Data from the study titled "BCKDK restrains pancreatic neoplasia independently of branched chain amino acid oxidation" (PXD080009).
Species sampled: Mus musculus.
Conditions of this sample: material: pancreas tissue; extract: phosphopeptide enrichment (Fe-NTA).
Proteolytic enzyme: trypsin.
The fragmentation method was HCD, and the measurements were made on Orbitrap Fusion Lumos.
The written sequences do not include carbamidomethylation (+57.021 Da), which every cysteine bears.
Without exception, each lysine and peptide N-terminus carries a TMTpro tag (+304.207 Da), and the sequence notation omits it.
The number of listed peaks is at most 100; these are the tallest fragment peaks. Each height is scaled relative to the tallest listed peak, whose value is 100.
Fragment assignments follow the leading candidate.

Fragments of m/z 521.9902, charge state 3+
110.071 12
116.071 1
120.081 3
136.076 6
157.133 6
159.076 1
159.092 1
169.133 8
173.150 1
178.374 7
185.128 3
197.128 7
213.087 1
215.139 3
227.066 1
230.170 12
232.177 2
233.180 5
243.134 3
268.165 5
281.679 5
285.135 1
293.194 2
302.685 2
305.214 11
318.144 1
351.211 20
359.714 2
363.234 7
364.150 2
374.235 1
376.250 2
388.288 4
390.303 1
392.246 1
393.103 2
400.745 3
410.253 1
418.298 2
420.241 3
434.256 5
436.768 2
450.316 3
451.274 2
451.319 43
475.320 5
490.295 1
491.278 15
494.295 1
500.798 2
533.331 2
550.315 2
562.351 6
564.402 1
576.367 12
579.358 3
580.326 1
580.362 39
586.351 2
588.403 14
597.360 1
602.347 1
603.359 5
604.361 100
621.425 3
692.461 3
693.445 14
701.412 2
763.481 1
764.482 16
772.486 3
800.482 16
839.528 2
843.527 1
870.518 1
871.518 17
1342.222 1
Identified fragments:
* 157.133 = int. AL-CO
* 169.133 = int. PV-CO
* 185.128 = int. AL
* 197.128 = int. PV
* 215.139 = int. LE-CO
* 243.134 = int. LE
* 268.165 = int. GLP
* 281.679 = y2-H2O 2+
* 305.214 = whole tag
* 374.235 = y4-NH3 2+
* 434.256 = b1
* 451.319 = y1
* 491.278 = b2
* 562.351 = y2-H2O
* 576.367 = a3
* 580.362 = y2
* 586.351 = b3-H2O
* 604.361 = b3
* 693.445 = y3
* 701.412 = b4
* 764.482 = y4
* 772.486 = a5
* 800.482 = b5
* 843.527 = a6
* 871.518 = b6
What it could be:
1) EGLPVALEK (confident, 99%)
Chemical formula: C59[13C]14H124N12[15N]4O20
Calculated mass: 1562.9529 Da
Matched intensity: 67%
Cleavages seen: 8 of 8
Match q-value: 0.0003
Protein: RNA transcription, translation and transport factor protein (RTRAF, Q9CQE8)
Taxon: Mus musculus
Precursor neutral mass: 1562.949 Da
Residues the ladder does not order: none